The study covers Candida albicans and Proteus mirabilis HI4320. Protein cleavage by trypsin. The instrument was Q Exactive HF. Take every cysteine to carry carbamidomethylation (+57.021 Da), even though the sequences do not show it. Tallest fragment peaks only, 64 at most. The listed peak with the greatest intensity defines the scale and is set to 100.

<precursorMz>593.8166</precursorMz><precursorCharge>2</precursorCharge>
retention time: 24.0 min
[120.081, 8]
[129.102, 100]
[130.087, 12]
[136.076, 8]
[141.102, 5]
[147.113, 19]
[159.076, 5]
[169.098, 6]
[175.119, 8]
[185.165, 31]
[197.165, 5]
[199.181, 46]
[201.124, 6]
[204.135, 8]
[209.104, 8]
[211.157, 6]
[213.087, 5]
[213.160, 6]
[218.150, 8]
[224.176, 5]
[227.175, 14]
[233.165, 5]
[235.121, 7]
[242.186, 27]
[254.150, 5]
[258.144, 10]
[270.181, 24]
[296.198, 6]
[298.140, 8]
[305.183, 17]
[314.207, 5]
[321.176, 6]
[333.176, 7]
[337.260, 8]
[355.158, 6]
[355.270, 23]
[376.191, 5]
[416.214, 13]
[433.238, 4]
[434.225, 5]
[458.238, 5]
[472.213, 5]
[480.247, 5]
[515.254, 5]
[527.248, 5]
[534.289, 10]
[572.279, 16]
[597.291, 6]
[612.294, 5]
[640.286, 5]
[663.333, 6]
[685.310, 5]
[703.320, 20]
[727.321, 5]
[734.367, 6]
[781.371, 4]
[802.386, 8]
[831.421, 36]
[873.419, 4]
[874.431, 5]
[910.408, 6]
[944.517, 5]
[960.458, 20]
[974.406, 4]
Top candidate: LISAVMGGHSSK (confidence 0.99)
Calculated mass: 1185.6176 Da; Explained intensity: 43%; Bond coverage: 9 of 11; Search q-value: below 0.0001; Protein's organism: Proteus mirabilis; Neutral mass: 1185.619 Da; Order not fixed by the main ion series: none
Matched peaks: 129.102 y1-H2O, 130.087 y1-NH3, 147.113 y1, 199.181 a2, 227.175 b2, 258.144 SAV internal, 296.198 b3-H2O, 314.207 b3, 321.176 y3, 458.238 y4, 472.213 y10-NH3^2, 515.254 y5, 572.279 y6, 685.310 y7-H2O, 703.320 y7, 802.386 y8, 873.419 y9, 960.458 y10
Apparently also in the isolation window: LKIPAETQTGK (2+), giving 204.135 y2, 242.186 b2, 305.183 y3, 355.270 b3, 433.238 y4, 534.289 y5, 663.333 y6, 734.367 y7, 831.421 y8